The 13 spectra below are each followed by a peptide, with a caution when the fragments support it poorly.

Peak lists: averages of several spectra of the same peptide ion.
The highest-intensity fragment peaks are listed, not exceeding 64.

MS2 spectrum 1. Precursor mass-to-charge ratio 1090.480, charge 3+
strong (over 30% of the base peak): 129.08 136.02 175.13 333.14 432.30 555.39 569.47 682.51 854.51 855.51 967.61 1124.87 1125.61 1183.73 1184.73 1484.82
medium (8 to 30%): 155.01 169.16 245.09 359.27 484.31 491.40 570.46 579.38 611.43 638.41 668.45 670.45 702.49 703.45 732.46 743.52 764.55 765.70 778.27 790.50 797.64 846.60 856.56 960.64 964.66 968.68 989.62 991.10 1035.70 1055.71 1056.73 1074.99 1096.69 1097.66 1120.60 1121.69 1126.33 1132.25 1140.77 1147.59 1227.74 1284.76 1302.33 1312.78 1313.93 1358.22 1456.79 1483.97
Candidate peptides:
* GPM[+15.9949]GPVFSSLMYEEDEGN[+0.9840]ESELGDIHVSAR	99%
Residues the ladder does not order: G1-G4, P5-V6, S8-L10, Y12-E16, G17-N18, S28-A29
Ion assignments: 136.02 = Y immonium, 175.13 = y1, 333.14 = y3, 359.27 = b4, 432.30 = y4, 484.31 = y9^2+, 555.39 = b6, 569.47 = y5, 570.46 = y5 13C, 682.51 = y6, 702.49 = b7, 703.45 = b7 13C, 797.64 = y7, 854.51 = y8, 855.51 = y8 13C, 967.61 = y9, 968.68 = y9 13C, 989.62 = b10, 1096.69 = y10, 1120.60 = b11, 1132.25 = y20-H2O^2+, 1183.73 = y11, 1184.73 = y11 13C, 1284.76 = y23^2+, 1312.78 = y12, 1313.93 = y12 13C, 1358.22 = y24^2+, 1484.82 = y14

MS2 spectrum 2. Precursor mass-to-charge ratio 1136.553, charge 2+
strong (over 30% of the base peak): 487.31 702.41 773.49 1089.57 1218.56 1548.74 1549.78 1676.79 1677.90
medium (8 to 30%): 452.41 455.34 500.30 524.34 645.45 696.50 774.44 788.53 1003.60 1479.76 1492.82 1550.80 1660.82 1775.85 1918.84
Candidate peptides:
* GLAIAAVQAMQESNDAGSAGASPR	90%
Residues the ladder does not order: G1-A6, A9-Q11, S13-D15, S18-A19, G20-R24
Ion assignments: 487.31 = y5, 645.45 = y7, 696.50 = a8, 702.41 = y8, 773.49 = y9, 774.44 = y9 13C, 1089.57 = y12, 1218.56 = y13, 1548.74 = y16, 1549.78 = y16 13C, 1676.79 = y17, 1677.90 = y17 13C, 1775.85 = y18

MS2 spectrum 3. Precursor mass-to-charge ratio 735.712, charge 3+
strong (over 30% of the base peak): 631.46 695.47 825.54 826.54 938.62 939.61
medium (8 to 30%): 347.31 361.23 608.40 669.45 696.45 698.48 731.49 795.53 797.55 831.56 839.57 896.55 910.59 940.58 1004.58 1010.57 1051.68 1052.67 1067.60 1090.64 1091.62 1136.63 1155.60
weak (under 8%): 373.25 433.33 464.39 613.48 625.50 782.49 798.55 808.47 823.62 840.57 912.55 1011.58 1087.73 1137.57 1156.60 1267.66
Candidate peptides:
* GVIHGDFVLISGDTVSNM[+15.9949]SLK	90%
Residues the ladder does not order: G1-G5, D6-V8, D13-V15, N17-M18, S19-K21
Ion assignments: 347.31 = y3, 464.39 = b5, 608.40 = y5, 625.50 = y12-H2O^2+, 695.47 = y6, 696.45 = y6 13C, 698.48 = a7, 731.49 = y14-H2O^2+, 797.55 = a8, 808.47 = b8-NH3, 825.54 = b8, 826.54 = b8 13C, 910.59 = a9, 938.62 = b9, 939.61 = b9 13C, 1010.57 = y9, 1011.58 = y9 13C, 1051.68 = b10, 1052.67 = b10 13C, 1067.60 = y10, 1136.63 = y11-H2O, 1267.66 = y12

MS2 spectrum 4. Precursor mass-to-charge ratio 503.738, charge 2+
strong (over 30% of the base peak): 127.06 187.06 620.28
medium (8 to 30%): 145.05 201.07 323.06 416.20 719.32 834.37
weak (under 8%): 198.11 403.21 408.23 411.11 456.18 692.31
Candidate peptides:
* GDDVSLDTGK	90%
Residues the ladder does not order: G1-D2, S5-K10
Ion assignments: 145.05 = a2, 187.06 = y2-NH3, 403.21 = y4-NH3, 456.18 = b5-H2O, 620.28 = y6, 719.32 = y7, 834.37 = y8

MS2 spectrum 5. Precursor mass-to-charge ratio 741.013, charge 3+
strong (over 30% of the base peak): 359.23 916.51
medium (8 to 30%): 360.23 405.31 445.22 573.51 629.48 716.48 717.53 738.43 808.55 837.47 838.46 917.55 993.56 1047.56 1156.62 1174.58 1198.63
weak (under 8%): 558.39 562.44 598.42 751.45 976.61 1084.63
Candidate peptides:
* GTHSHAFVSSYMSLDEIPN[+0.9840]K	90%
Residues the ladder does not order: G1-F7, S9-Y11, S13-L14, D15-I17, P18-K20
Ion assignments: 359.23 = y3, 360.23 = y3 13C, 716.48 = y6, 717.53 = y6 13C, 738.43 = b7, 837.47 = b8, 838.46 = b8 13C, 916.51 = y8, 917.55 = y8 13C, 993.56 = b10-H2O, 1047.56 = y9, 1156.62 = b11-H2O, 1174.58 = b11

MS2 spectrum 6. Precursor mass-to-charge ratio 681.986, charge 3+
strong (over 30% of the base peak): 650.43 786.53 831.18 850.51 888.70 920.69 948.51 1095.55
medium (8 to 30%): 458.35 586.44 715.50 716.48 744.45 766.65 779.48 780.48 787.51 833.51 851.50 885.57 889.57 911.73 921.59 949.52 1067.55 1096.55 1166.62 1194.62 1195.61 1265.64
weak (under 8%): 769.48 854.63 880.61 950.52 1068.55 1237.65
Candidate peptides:
* GFDEEVRDFVAEQM[+15.9949]SLR	90%
Residues the ladder does not order: G1-F2, D3-R7, Q13-R17
Ion assignments: 650.43 = y5, 779.48 = y6, 780.48 = y6 13C, 833.51 = b7, 850.51 = y7, 851.50 = y7 13C, 911.73 = y15-H2O^2+, 920.69 = y15^2+, 948.51 = b8, 1095.55 = b9, 1194.62 = b10, 1195.61 = b10 13C, 1237.65 = a11, 1265.64 = b11

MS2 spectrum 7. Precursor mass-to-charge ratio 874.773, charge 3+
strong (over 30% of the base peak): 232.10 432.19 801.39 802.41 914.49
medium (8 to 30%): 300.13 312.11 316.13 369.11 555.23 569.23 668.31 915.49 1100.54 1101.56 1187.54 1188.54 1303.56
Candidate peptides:
* ISEVAWSLISAYDSGELGQALAEGR	90%
Residues the ladder does not order: I1-D13, G15-E16, G18-L21, A22-E23, G24-R25
Ion assignments: 232.10 = y2, 312.11 = b3-H2O, 432.19 = y4, 668.31 = b6-H2O, 801.39 = y8, 802.41 = y8 13C, 914.49 = y9, 915.49 = y9 13C, 1100.54 = y11, 1101.56 = y11 13C, 1187.54 = y12, 1188.54 = y12 13C

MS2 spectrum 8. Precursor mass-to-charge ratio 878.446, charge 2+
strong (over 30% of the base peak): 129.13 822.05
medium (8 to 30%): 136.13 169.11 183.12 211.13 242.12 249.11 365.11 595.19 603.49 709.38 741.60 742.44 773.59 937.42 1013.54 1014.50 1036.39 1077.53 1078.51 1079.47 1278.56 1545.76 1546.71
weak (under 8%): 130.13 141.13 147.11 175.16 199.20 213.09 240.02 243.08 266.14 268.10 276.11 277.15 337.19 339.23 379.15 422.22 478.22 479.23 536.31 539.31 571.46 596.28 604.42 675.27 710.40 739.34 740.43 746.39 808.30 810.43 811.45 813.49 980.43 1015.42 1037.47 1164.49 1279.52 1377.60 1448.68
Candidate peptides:
* IPPAVNQVEVNPYC[+57.0215]R	99%
Residues the ladder does not order: P12-C14
Ion assignments: 136.13 = Y immonium, 175.16 = y1, 183.12 = a2, 211.13 = b2, 379.15 = b4, 478.22 = b5, 595.19 = y4, 596.28 = y4 13C, 709.38 = y5, 710.40 = y5 13C, 773.59 = y13^2+, 808.30 = y6, 822.05 = y14^2+, 937.42 = y7, 1036.39 = y8, 1037.47 = y8 13C, 1164.49 = y9, 1278.56 = y10, 1279.52 = y10 13C, 1377.60 = y11, 1448.68 = y12, 1545.76 = y13, 1546.71 = y13 13C

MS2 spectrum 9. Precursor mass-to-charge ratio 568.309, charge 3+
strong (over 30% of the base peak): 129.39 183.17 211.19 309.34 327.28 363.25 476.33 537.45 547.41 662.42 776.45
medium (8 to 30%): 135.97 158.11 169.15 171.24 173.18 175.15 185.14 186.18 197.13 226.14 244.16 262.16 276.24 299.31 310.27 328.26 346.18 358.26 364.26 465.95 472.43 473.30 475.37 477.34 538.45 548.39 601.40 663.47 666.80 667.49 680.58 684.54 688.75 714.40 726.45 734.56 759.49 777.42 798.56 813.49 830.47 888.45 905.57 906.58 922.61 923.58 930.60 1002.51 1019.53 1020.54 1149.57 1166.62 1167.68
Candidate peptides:
* KVVPLFNENDAISTR	99%
Residues the ladder does not order: K1-V3, P4-L5
Ion assignments: 158.11 = y1-NH3, 175.15 = y1, 211.19 = b2-NH3, 276.24 = y2, 299.31 = a3, 309.34 = b3-H2O, 327.28 = b3, 363.25 = y3, 364.26 = y3 13C, 476.33 = y4, 477.34 = y4 13C, 537.45 = b5, 538.45 = b5 13C, 547.41 = y5, 548.39 = y5 13C, 662.42 = y6, 663.47 = y6 13C, 667.49 = b6-NH3, 684.54 = b6, 714.40 = b13^2+, 776.45 = y7, 777.42 = y7 13C, 798.56 = b7, 888.45 = y8-NH3, 905.57 = y8, 906.58 = y8 13C, 1002.51 = y9-NH3, 1019.53 = y9, 1020.54 = y9 13C, 1149.57 = y10-NH3, 1166.62 = y10, 1167.68 = y10 13C

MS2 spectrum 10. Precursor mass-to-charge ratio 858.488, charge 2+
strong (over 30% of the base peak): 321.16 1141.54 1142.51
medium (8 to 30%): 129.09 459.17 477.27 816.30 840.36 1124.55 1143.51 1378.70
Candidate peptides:
* KPIHVPVEVGEIN[+0.9840]GVK	60%
* something unlisted	40%
Ion assignments: 129.09 = y1-H2O, 321.16 = b3-H2O, 459.17 = b4-NH3, 816.30 = y8, 1124.55 = y11-NH3, 1141.54 = y11, 1142.51 = y11 13C

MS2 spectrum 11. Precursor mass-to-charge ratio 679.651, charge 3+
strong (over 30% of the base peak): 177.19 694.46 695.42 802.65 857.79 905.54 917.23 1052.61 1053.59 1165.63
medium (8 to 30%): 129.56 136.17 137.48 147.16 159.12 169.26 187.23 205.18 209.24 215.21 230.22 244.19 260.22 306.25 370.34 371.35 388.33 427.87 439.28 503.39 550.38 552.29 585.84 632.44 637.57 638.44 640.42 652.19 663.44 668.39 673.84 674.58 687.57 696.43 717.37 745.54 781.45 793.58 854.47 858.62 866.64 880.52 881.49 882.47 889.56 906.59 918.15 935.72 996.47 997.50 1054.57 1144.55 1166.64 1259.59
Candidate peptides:
* GFTQDDAHIFC[+57.0215]LEDQIK	99%
Residues the ladder does not order: G1-F2
Ion assignments: 147.16 = y1, 177.19 = a2, 187.23 = b2-H2O, 205.18 = b2, 260.22 = y2, 306.25 = b3, 370.34 = y3-H2O, 371.35 = y3-NH3, 388.33 = y3, 427.87 = b8-H2O^2+, 503.39 = y4, 632.44 = y5, 652.19 = y10^2+, 673.84 = parent-H2O^3+, 687.57 = y11^2+, 694.46 = b12-H2O^2+, 717.37 = b7-H2O, 745.54 = y6, 793.58 = y13-H2O^2+, 802.65 = y13^2+, 854.47 = b8-H2O, 866.64 = y14^2+, 880.52 = b15-H2O^2+, 889.56 = b15^2+, 905.54 = y7, 906.59 = y7 13C, 917.23 = y15^2+, 1052.61 = y8, 1053.59 = y8 13C, 1165.63 = y9, 1166.64 = y9 13C

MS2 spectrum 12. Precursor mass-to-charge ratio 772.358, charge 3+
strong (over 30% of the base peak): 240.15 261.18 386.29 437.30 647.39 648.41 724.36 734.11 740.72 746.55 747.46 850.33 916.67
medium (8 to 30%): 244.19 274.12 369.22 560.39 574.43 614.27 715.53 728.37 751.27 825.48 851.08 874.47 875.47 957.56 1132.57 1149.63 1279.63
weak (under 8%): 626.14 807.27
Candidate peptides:
* KEKS[+79.9663]PGDSKEQM[+15.9949]QVSGELNK	90%
Residues the ladder does not order: K1-K3, S4-E10, Q11-M12, G16-L18, N19-K20
Ion assignments: 240.15 = b2-H2O, 244.19 = y2-NH3, 261.18 = y2, 369.22 = b3-NH3, 386.29 = b3, 560.39 = y5, 647.39 = y6, 648.41 = y6 13C, 724.36 = b7-H3PO4, 728.37 = y7-H2O, 746.55 = y7, 874.47 = y8, 916.67 = y17-H3PO4^2+, 1132.57 = y10-NH3, 1149.63 = y10

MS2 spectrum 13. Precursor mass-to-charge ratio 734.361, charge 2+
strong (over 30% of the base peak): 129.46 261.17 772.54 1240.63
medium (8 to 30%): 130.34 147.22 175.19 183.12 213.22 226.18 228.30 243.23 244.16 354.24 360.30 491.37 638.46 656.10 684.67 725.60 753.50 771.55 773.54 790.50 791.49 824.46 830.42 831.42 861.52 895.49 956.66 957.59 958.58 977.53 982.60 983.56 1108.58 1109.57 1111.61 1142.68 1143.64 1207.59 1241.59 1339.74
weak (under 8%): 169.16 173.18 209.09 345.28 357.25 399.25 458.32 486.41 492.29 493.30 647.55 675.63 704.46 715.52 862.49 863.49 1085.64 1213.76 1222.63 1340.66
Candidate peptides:
* KVEESAADFMVNK	99%
Residues the ladder does not order: none
Ion assignments: 147.22 = y1, 228.30 = b2, 243.23 = y2-H2O, 244.16 = y2-NH3, 261.17 = y2, 357.25 = b3, 360.30 = y3, 458.32 = a4, 486.41 = b4, 491.37 = y4, 638.46 = y5, 715.52 = b7, 725.60 = parent-H2O^2+, 753.50 = y6, 824.46 = y7, 830.42 = b8, 831.42 = b8 13C, 895.49 = y8, 977.53 = b9, 982.60 = y9, 983.56 = y9 13C, 1108.58 = b10, 1109.57 = b10 13C, 1111.61 = y10, 1207.59 = b11, 1222.63 = y11-H2O, 1240.63 = y11, 1241.59 = y11 13C, 1339.74 = y12, 1340.66 = y12 13C

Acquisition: Species: Zea mays. The experiment used HCD for fragmentation. MS2 resolution: low (0.5 m/z tolerance).